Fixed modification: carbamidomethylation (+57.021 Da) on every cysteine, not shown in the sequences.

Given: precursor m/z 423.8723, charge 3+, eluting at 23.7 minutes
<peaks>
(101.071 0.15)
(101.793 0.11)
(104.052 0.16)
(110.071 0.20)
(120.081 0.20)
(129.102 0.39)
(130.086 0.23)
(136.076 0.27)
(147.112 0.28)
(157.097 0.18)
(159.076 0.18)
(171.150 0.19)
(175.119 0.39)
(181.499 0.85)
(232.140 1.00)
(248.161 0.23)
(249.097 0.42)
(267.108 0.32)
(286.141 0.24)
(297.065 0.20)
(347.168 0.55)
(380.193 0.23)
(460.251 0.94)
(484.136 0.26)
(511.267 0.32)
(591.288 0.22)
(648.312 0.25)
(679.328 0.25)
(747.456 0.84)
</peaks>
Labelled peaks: 175.119 -> y1, 232.140 -> y2, 347.168 -> y3, 460.251 -> y4, 591.288 -> y5, 648.312 -> y6, 267.108 -> b2, 380.193 -> b3, 249.097 -> b2-H2O, 286.141 -> int LDG, 101.071 -> immonium Q, 104.052 -> immonium M, 110.071 -> immonium H
Possible identities:
#1 EHLNQGMLDGR (99%)
Calculated monoisotopic mass: 1268.5932 Da
Precursor mass error: +1.5 ppm
Source protein: RNA recognition motif-containing protein (TGME49_306600, A0A125YLJ2)
Measured neutral mass: 1268.595 Da

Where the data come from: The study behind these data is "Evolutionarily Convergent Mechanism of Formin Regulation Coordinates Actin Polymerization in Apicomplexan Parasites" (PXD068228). The sample was taken from Toxoplasma gondii ME49. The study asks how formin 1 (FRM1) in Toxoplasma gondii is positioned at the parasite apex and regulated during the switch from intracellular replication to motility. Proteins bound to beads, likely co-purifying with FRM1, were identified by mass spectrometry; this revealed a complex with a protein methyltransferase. The sample: strain: ME49; extract: in-gel tryptic digest. Proteolytic enzyme: trypsin. Instrument used: Orbitrap Eclipse.